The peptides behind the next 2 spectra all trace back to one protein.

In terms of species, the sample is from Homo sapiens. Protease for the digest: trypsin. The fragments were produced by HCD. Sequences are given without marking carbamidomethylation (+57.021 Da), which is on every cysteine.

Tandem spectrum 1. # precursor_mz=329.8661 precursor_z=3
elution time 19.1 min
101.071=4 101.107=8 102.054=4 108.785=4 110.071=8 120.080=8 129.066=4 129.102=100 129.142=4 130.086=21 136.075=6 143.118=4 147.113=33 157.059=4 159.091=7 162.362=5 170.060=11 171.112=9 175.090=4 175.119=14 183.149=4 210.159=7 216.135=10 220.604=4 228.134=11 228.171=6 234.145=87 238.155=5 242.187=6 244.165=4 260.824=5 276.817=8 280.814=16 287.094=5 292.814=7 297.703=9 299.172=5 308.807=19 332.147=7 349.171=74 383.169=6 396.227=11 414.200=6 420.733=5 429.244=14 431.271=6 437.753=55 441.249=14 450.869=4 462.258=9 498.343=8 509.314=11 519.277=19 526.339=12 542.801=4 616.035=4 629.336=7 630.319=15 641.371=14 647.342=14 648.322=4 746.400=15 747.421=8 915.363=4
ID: IKVQGLN(+0.98)SK
Confidence in the match: 0.99
Could also be: none close
Identified fragments:
129.102: y_1-18
234.145: y_2
349.171: y_3
437.753: y_8^2+
147.113: y_1
130.086: y_1-17
519.277: y_5
746.400: y_7
647.342: y_6
429.244: y_8-17^2+
526.339: b_5
228.134: int VQ
216.135: y_2-18
462.258: y_4
171.112: int GL
498.343: a_5
101.107: imm. K
332.147: y_3-17
414.200: int QGLN(+0.98)
242.187: b_2
228.171: int KV
299.172: int QGL
175.090: y_3^2+
143.118: int GL-28
101.071: imm. Q

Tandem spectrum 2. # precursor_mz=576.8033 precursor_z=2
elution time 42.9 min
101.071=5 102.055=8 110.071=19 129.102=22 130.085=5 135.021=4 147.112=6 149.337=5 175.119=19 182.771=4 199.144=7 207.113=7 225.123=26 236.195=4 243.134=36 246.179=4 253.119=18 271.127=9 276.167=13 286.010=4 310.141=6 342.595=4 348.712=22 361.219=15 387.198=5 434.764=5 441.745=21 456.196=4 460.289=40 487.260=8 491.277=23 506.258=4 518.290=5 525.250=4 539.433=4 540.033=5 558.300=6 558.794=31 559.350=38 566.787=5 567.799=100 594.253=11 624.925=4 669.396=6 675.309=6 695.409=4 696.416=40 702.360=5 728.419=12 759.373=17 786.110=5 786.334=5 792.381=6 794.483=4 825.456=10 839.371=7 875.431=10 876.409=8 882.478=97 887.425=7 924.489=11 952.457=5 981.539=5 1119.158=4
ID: (+42.01)-EVGEHVVSVR
Confidence in the match: 0.99
Could also be: none close
Identified fragments:
567.799: precursor-18^2+
882.478: y_8
696.416: y_6
460.289: y_4
559.350: y_5
243.134: a_2
491.277: y_9^2+
348.712: y_6^2+
441.745: y_8^2+
110.071: imm. H
175.119: y_1
253.119: b_2-18
361.219: y_3
594.253: b_5
825.456: y_7
271.127: b_2
102.055: imm. E
199.144: int VV
675.309: b_6-18
310.141: b_3-18
792.381: b_7
981.539: y_9

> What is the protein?
Filamin-C (FLNC, Q14315).